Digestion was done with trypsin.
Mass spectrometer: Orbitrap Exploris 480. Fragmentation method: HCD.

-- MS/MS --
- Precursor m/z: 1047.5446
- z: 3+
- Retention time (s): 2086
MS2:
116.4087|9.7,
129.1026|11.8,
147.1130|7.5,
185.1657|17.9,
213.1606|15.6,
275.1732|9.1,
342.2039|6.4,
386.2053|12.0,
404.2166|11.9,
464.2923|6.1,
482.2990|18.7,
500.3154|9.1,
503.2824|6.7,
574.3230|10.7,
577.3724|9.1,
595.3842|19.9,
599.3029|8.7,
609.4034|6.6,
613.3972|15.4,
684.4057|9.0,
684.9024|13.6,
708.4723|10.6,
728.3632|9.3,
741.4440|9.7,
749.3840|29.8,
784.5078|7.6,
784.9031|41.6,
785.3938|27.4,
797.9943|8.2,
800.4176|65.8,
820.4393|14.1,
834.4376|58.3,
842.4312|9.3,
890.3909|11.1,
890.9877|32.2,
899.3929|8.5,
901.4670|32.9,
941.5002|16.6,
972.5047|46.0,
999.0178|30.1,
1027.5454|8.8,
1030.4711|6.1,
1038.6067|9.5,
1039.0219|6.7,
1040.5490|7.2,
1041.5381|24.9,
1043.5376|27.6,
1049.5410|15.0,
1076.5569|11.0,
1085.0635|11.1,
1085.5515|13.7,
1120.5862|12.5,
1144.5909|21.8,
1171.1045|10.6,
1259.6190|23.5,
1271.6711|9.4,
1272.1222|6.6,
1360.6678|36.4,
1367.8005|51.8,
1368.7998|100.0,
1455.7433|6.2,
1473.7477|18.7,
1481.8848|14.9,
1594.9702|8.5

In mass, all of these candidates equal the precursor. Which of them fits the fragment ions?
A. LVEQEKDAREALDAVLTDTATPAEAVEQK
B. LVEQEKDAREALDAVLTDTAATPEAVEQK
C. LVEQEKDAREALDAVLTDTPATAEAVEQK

Best fit: B

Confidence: 99%
Assigned peaks: 147.11 y1; 275.17 y2; 404.22 y3; 503.28 y4; 574.32 y5; 800.42 y7; 901.47 y8; 972.50 y9; 1043.54 y10; 1144.59 y11; 1259.62 y12; 1360.67 y13; 1473.75 y14; 1271.67 y24(2+); 213.16 b2; 342.20 b3; 599.30 b5; 842.43 b7; 749.38 b13(2+); 784.90 b14(2+); 834.44 b15(2+); 890.99 b16(2+); 941.50 b17(2+); 999.02 b18(2+); 1049.54 b19(2+); 1085.06 b20(2+); 1120.59 b21(2+); 1171.10 b22(2+); 129.10 y1-H2O; 386.21 y3-H2O; 1455.74 y14-H2O; 1076.56 b20-NH3(2+); 185.17 a2; 1041.54 precursor-H2O(3+)